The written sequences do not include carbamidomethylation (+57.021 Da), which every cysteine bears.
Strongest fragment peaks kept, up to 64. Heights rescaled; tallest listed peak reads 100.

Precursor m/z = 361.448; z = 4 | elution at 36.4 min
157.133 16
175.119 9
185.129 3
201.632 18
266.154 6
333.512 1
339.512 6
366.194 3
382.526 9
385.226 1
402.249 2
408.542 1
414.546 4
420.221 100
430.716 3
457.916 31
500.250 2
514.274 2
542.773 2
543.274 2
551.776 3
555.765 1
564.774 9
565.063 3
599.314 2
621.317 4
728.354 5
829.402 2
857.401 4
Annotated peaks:
ion	m/z
y1 +R	175.119
y3++ +AR	201.632
y4++ +E	266.154
y6++ +AE	366.194
y7++ +E	430.716
y8+++ +R	339.512
y9+++ +E	382.526
y10+++ +L	420.221
y11+++ +L	457.916
b2 +AL	185.129
y3-NH3	385.226
y4-NH3	514.274
y8-NH3++	500.250
y9-NH3++	564.774
y10-NH3++	621.317
a2	157.133
Match: ALLEREAEEARR
Posterior probability: 0.99
Molecular formula: C59H103N21O21
Monoisotopic mass: 1441.7637 Da
Matched intensity: 87%
Bond coverage: 9 of 11
Stretches of unproven order: A7-E8, A10-R11

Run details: The sample under study is from Homo sapiens. Recorded for this sample: strain: NB4; material: cells; medium: RPMI-1640; method: label-free nanoLC-MS/MS, Q Exactive, Top10 HCD. Proteins were proteolysed with trypsin. Method used for fragmentation: HCD.